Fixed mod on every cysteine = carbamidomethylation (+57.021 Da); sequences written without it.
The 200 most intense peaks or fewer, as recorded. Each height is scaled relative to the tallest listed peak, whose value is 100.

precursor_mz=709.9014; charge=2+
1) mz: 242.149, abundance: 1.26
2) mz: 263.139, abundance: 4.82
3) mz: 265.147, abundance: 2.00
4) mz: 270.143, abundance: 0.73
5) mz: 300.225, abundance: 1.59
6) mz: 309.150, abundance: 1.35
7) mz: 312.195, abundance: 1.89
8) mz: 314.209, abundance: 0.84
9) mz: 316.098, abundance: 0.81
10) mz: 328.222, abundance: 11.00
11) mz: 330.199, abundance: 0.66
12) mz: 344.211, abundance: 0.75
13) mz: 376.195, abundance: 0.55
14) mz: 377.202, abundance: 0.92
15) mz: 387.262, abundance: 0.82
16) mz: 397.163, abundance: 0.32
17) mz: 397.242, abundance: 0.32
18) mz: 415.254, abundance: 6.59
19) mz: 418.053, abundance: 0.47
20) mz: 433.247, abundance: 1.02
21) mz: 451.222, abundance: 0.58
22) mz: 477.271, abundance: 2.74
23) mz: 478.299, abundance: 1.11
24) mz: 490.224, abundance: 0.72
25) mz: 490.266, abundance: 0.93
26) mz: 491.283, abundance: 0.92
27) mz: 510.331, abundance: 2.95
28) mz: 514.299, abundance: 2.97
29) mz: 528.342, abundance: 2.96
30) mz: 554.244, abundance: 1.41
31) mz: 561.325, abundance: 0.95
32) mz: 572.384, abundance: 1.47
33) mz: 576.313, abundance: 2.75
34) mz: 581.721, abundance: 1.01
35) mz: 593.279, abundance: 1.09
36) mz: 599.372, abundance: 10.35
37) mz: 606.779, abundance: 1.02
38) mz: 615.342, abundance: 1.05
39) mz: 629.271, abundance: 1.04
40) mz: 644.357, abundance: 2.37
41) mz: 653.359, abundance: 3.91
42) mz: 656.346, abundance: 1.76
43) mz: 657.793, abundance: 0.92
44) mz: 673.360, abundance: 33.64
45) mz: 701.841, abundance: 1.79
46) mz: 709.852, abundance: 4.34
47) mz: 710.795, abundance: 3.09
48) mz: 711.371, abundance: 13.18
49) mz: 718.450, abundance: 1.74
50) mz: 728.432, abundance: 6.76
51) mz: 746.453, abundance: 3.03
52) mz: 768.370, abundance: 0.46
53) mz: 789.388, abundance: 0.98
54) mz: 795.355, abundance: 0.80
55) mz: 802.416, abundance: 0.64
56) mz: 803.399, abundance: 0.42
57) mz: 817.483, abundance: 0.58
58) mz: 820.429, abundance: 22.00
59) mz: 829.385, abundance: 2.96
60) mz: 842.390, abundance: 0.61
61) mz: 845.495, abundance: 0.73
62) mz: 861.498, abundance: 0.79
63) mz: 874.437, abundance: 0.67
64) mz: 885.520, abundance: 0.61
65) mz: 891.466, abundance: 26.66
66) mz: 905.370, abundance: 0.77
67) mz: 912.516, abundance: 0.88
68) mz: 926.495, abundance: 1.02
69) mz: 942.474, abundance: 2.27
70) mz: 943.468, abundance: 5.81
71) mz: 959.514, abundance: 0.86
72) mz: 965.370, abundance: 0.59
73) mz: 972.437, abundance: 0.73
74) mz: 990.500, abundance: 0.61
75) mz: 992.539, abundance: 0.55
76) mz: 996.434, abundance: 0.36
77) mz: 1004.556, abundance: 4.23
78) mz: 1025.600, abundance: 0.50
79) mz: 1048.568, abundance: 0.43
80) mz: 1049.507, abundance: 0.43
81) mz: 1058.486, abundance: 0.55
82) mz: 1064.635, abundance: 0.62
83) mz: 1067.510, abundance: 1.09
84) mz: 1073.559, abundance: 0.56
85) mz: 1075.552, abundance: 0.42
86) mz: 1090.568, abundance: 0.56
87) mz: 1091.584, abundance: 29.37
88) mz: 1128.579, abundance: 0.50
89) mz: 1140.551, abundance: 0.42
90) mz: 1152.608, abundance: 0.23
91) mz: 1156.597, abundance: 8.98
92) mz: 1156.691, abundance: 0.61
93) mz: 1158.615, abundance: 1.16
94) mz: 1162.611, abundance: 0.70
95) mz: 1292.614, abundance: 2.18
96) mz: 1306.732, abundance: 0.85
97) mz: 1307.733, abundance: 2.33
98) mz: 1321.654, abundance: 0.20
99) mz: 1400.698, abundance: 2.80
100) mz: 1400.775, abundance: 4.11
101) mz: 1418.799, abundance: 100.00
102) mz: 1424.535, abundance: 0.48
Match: LK(hib)SIAFPSIGSGR
Assignment confidence: 0.90
Modified residues: hydroxyisobutyrylation on K2
Precursor mass error: -3.3 ppm
From protein: Core histone macro-H2A.1 (Macroh2a1, Q9QZQ8)
Observed mass: 1417.788 Da
Interpreted peaks: a2 300.225 | b2 328.222 | y4 376.195 | a3 387.262 | b3-H2O 397.242 | b3 415.254 | b4-H2O 510.331 | b4 528.342 | y6 576.313 | b5 599.372 | y12-H2O++ 644.357 | y12++ 653.359 | y7 673.360 | a6 718.450 | b6-H2O 728.432 | b6 746.453 | y8-H2O 802.416 | y8-NH3 803.399 | y8 820.429 | y9-NH3 874.437 | y9 891.466 | b8-H2O 912.516 | y10 1004.556 | b9-H2O 1025.600 | y11-H2O 1073.559 | y11 1091.584 | precursor 1418.799

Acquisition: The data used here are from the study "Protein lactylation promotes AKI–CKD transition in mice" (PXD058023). The sample was sourced from Mus musculus. Experimental condition: material: kidney. Peptides were produced with trypsin as the protease. The instrument in this experiment was timsTOF Pro. Charge deconvolution was applied to those fragments whose charge was readable.